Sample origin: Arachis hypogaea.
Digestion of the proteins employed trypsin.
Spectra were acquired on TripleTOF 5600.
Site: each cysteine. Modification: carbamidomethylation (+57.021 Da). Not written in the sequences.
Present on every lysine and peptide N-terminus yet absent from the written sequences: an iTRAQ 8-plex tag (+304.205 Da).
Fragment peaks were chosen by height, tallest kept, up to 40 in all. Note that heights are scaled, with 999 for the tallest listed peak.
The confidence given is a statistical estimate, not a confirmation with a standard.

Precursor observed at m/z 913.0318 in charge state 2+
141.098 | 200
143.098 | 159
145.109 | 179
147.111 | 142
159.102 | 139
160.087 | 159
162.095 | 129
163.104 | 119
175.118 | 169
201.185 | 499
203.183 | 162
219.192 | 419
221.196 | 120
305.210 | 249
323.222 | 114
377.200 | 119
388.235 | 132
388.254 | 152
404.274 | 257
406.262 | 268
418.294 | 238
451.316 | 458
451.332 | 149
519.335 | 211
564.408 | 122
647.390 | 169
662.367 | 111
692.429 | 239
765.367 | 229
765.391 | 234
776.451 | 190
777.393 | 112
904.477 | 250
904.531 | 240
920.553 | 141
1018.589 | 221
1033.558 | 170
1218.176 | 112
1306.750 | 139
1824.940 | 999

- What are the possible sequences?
  TIQEEINELK 99%

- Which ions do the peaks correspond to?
  m/z 406.26: b1
m/z 451.32: y1
m/z 519.34: b2
m/z 564.41: y2
m/z 776.45: b4
m/z 904.53: precursor-NH3++
m/z 1018.59: b6

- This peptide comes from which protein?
  DUF4079 domain-containing protein (Ahy_A02g009710, A0A445EHU3), residues 109 to 118.